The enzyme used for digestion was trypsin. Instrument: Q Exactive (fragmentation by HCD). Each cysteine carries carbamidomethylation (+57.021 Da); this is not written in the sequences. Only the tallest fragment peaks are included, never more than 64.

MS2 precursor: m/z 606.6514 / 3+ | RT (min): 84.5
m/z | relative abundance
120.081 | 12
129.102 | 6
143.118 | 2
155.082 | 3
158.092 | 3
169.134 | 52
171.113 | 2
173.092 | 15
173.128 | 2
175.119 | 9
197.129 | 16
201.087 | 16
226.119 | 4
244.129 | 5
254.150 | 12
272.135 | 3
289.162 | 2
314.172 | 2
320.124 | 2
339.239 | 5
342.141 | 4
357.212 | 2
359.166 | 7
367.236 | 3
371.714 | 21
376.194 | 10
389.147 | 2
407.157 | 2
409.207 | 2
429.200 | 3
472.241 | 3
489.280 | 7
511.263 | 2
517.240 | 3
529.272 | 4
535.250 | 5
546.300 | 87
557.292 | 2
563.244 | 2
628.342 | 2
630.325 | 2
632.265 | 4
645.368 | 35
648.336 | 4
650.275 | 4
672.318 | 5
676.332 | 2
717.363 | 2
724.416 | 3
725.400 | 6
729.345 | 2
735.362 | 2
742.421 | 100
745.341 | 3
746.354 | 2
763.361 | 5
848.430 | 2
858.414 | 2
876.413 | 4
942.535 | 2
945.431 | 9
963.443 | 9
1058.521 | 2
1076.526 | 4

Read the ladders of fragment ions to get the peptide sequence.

Taking the precursor at m/z 606.6514 with its charge of 3+, we get a neutral mass of 1816.932 Da.

y series, C-terminal end first, starting from the mass of water plus a proton (19.018):
y1 175.119: +156.101 = R
y2 289.162: +114.043 = N
y3 376.194: +87.032 = S
y4 489.280: +113.086 = L/I
y5 546.300: +57.020 = G
y6 645.368: +99.068 = V
y7 742.421: +97.053 = P
y9 942.535: +200.114 = a mass that would fit L/I + S, or T + V
Interval from the last y ion to the full peptide (MH+): 875.40 = an open gap

The b ions, taken from the N-terminus, build up from a proton (1.007):
b2 201.087: +200.080 = a mass that would fit A + E
b3 314.172: +113.085 = L/I
b4 429.200: +115.028 = D
b5 557.292: +128.092 = K
b6 672.318: +115.026 = D
b7 729.345: +57.027 = G
b8 876.413: +147.068 = F
b9 963.443: +87.030 = S
b10 1076.526: +113.083 = L/I

These steps get as far as [200.080 Da]LDKDGFSLPVGLSNR, leaving the gaps open. Mass does not tell L from I, so L stands for either.

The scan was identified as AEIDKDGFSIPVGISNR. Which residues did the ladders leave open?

Gap 200.080 -> AE (200.080)
Whole peptide: calculated 1816.932 Da, measured 1816.932.

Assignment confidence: very high, 99%
Peak labels: 742.421 -> y7, 546.300 -> y5, 169.134 -> internal PV-CO, 645.368 -> y6, 371.714 -> y7++, 197.129 -> internal PV, 201.087 -> b2, 173.092 -> a2, 120.081 -> imm F, 254.150 -> internal PVG, 376.194 -> y3, 175.119 -> y1, 963.443 -> b9, 945.431 -> b9-H2O, 359.166 -> y3-NH3, 489.280 -> y4, 725.400 -> y7-NH3, 672.318 -> b6, 244.129 -> internal DK, 1076.526 -> b10, 876.413 -> b8, 529.272 -> y5-NH3, 272.135 -> y2-NH3, 472.241 -> internal IDKD, 429.200 -> b4, 158.092 -> y1-NH3, 724.416 -> y7-H2O, 367.236 -> internal IPVG, 289.162 -> y2, 320.124 -> internal DGF, 1058.521 -> b10-H2O, 729.345 -> b7, 314.172 -> b3, 357.212 -> internal IDK, 407.157 -> internal DGFS, 942.535 -> y9, 143.118 -> internal GI-CO, 557.292 -> b5, 628.342 -> y6-NH3, 171.113 -> internal GI